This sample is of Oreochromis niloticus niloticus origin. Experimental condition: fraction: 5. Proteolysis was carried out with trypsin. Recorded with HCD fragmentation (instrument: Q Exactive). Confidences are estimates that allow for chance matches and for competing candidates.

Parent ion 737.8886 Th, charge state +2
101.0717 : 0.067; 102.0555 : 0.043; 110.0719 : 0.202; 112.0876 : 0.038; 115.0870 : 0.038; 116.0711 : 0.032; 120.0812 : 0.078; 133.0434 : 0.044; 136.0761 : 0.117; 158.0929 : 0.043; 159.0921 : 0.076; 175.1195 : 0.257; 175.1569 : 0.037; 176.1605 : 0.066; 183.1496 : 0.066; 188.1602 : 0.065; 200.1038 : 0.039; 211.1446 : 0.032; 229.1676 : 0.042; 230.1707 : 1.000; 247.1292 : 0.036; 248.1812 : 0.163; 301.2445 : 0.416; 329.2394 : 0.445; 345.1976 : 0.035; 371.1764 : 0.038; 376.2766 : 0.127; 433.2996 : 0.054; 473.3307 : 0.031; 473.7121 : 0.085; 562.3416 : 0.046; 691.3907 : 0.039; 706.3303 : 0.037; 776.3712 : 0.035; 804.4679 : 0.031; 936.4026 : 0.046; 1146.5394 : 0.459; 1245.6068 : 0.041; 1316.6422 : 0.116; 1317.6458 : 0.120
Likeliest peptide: (+229.16)-VPLC(+57.02)SAQWER [90%]
PTMs: a TMT 6/10/11-plex tag on the N-terminus and carbamidomethylation on C4
Calculated monoisotopic mass: 1473.7601 Da
Source protein: carnitine O-palmitoyltransferase (CPT1A, I3KAU8)
Protein positions: 302-311
Organism: Oreochromis niloticus
Fragment assignments: imm. Q 101.0717 | imm. E 102.0555 | imm. R-NH3 112.0876 | imm. C(cam) 133.0434 | y1-NH3 158.0929 | imm. W 159.0921 | y1 175.1195 | cleaved tag 230.1707 | a1 301.2445 | b1 329.2394 | int PLC(+57.02) 371.1764 | y6 776.3712 | y7 936.4026 | y9 1146.5394